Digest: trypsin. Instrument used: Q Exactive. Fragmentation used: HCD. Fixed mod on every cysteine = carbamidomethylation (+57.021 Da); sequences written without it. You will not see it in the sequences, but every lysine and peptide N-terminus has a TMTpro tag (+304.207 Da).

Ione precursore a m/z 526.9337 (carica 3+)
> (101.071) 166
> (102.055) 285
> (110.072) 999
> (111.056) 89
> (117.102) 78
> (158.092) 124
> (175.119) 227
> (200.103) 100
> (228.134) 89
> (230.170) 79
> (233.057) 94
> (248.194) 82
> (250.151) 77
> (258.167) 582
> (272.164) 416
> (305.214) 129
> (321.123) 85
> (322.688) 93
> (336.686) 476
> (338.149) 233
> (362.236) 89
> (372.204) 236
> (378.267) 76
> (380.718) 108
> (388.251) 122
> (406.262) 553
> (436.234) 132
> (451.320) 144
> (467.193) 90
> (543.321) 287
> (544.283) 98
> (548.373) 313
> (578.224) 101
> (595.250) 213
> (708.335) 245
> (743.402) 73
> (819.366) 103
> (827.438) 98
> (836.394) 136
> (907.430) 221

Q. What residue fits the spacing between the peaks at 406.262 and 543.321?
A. A residue mass of 137.059, that of histidine (H), matches the observed gap of 137.059.

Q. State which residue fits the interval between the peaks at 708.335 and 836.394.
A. Measured gap 128.059 versus residue mass 128.059: a match to glutamine (Q).

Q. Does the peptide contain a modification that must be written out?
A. Affirmative: dioxidation on M9.

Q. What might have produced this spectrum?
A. THEAQIQEM(+31.99)R
P(correct): 90%
Not ruled out: none found

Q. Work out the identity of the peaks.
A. immonium Q 101.071; immonium E 102.055; immonium H 110.072; y1-NH3 158.092; y1 175.119; internal AQ 200.103; b2(2+) 272.164; intact tag 305.214; y2-NH3 321.123; b3(2+) 336.686; y2 338.149; b4(2+) 372.204; a1 378.267; b1 406.262; b5(2+) 436.234; y3 467.193; b2 543.321; y4-NH3 578.224; y4 595.250; y5 708.335; b4 743.402; y6-NH3 819.366; y6 836.394; y7 907.430

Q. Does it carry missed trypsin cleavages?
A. No site was missed.

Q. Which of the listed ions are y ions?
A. y1, y2, y3, y4, y5, y6 and y7.

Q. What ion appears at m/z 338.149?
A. m/z: 338.149 | Ion: y2 | Description: the last 2 residues (MR), charge 1+